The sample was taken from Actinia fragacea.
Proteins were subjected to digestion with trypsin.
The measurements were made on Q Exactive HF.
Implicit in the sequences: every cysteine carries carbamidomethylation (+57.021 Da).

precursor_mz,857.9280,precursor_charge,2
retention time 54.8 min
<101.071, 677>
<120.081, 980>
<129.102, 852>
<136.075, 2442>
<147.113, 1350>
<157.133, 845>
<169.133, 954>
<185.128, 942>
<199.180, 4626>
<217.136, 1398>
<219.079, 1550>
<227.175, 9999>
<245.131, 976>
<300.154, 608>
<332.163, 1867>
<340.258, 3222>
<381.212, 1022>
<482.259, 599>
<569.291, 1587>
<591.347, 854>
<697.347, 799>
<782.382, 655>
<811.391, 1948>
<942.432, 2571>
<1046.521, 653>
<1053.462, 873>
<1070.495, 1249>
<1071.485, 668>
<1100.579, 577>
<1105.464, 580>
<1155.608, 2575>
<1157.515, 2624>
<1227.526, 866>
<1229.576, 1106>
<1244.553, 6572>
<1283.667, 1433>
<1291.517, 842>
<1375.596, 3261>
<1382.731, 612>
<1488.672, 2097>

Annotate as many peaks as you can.
101.07	imm Q
120.08	imm F
129.10	y1-H2O
147.11	y1
199.18	a2
217.14	int(LM-CO)
219.08	int(MS)
227.18	b2
245.13	int(LM)
332.16	int(LMS)
340.26	b3
381.21	y3
482.26	y4
569.29	y5
697.35	y6
811.39	y7
942.43	y8
1053.46	y9-NH3
1070.50	y9
1157.52	y10
1227.53	y11-NH3
1244.55	y11
1375.60	y12
1488.67	y13

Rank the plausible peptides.
ILLMSSQMNQSTSFK
Chance of being right: 0.99
Other contenders: none

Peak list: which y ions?
y1, y3, y4, y5, y6, y7, y8, y9, y10, y11, y12 and y13.

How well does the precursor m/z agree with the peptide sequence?
The m/z should be 857.9288 in theory, so the error is -0.9 ppm.